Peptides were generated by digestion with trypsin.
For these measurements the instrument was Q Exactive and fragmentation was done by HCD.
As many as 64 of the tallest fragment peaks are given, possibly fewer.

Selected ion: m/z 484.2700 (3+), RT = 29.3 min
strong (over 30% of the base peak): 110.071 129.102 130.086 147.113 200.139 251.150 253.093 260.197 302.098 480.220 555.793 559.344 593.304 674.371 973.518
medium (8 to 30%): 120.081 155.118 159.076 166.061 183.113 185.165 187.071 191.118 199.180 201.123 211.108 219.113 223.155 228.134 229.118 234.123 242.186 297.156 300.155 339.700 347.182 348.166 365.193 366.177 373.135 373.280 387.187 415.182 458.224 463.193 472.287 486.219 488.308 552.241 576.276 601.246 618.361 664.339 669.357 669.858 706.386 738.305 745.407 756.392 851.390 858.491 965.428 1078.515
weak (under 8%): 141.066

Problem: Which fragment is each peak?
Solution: 147.113 [y1 +K] | 260.197 [y2 +I] | 373.280 [y3 +I] | 488.308 [y4 +D] | 559.344 [y5 +A] | 674.371 [y6 +D] | 745.407 [y7 +A] | 858.491 [y8 +I] | 973.518 [y9 +D] | 555.793 [y10²⁺ +H] | 669.357 [y12²⁺ +NL] | 228.134 [b2 +IN] | 593.304 [b5 +LHD] | 297.156 [b5²⁺] | 706.386 [b6 +I] | 1078.515 [b10] | 129.102 [y1-H2O] | 130.086 [y1-NH3] | 242.186 [y2-H2O] | 211.108 [b2-NH3] | 576.276 [b5-NH3] | 200.139 [a2] | 159.076 [int(AD-CO)] | 187.071 [int(AD)] | 201.123 [int(DI-CO)] | 223.155 [int(LH-CO)] | 229.118 [int(DI)] | 251.150 [int(LH)] | 253.093 [int(HD)] | 300.155 [int(DIA)] | 302.098 [int(DAD)] | 365.193 [int(NLH)] | 366.177 [int(LHD)] | 373.135 [int(ADAD)] | 415.182 [int(DIAD)] | 480.220 [int(NLHD)] | 110.071 [Imm-H] | 669.858 [y12²⁺+i]

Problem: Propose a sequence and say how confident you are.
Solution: {"INLHDIADADIIK": 0.99}

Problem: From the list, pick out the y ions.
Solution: y1, y2, y3, y4, y5, y6, y7, y8, y9, y10 and y12.